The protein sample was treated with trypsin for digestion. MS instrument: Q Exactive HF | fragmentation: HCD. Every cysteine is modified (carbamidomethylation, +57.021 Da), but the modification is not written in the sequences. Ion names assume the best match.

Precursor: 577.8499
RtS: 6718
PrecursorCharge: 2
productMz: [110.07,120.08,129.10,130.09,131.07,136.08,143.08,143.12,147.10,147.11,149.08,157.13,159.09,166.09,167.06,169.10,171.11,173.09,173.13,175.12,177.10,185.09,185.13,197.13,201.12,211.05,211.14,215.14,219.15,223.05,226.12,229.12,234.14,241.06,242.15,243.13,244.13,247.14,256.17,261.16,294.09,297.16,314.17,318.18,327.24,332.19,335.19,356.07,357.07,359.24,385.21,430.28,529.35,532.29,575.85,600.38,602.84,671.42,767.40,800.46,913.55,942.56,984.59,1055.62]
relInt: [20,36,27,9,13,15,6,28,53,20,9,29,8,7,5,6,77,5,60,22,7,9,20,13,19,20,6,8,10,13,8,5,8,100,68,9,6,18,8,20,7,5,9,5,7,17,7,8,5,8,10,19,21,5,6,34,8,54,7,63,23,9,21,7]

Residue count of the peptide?
Residues: 12.

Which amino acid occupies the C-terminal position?
Arginine, written R.

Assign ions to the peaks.
y_1+ +R 175.12, y_3+ +AL 359.24, y_4+ +A 430.28, y_5+ +V 529.35, y_6+ +A 600.38, y_7+ +A 671.42, y_8+ +E 800.46, y_9+ +L 913.55, y_10+ +A 984.59, y_11+ +A 1055.62, b_2+ +VA 171.11, b_3+ +A 242.15, a_2+ 143.12, int AAL 256.17, int ALE 314.17, int AALE 385.21

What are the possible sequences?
{"VAALEAAVAALR": "99%"}

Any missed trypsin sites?
No, none.

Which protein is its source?
Uncharacterized protein (CHLRE_18g749797v5, A0A2K3CNK3), residues 1470 to 1481.

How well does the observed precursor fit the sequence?
m/z (calc) = 577.8482; error = +2.9 ppm.